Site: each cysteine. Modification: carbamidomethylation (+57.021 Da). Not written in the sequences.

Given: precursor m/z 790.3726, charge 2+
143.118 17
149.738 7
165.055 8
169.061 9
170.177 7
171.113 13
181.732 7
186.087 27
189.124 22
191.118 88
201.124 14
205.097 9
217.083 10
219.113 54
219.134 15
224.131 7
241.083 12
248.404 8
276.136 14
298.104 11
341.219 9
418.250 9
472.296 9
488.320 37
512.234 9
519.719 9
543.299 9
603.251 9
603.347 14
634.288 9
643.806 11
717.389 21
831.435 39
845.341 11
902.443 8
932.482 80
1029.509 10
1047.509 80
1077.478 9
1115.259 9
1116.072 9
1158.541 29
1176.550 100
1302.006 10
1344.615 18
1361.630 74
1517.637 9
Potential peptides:
- AFGQEDTNNDRITV 0.99
Modified residues: none
Elemental formula: C65H102N20O26
Calculated monoisotopic mass: 1578.7274 Da
Explained intensity: 66%
Bonds covered: 10 of 13
Observed mass: 1578.731 Da
Residues the ladder does not order: A1-F2, R11-I12, T13-V14
Fragment matches: 186.087 (GQ internal) | 191.118 (a2) | 201.124 (y2-H2O) | 205.097 (FG internal) | 217.083 (DT internal) | 219.113 (b2) | 219.134 (y2) | 276.136 (b3) | 488.320 (y4) | 603.347 (y5) | 643.806 (y11-H2O++) | 717.389 (y6) | 831.435 (y7) | 845.341 (b8-H2O) | 932.482 (y8) | 1047.509 (y9) | 1158.541 (y10-H2O) | 1176.550 (y10) | 1344.615 (y12-NH3)

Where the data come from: This sample is of Caenorhabditis elegans origin. Experimental condition: strain: syp-4::ha(ie29); gfp::cosa-1(meIs8); genotype: HA-tagged SYP-4, GFP-tagged COSA-1; material: meiotic nuclei from germline; time: young adult (48 hours after L1); medium: peptone-enriched nematode growth medium with E. coli OP50; treatment: bait: anti-HA antibody (SYP-4::HA); extract: anti-HA immunoprecipitation, in-gel digestion. Proteins were subjected to digestion with chymotrypsin.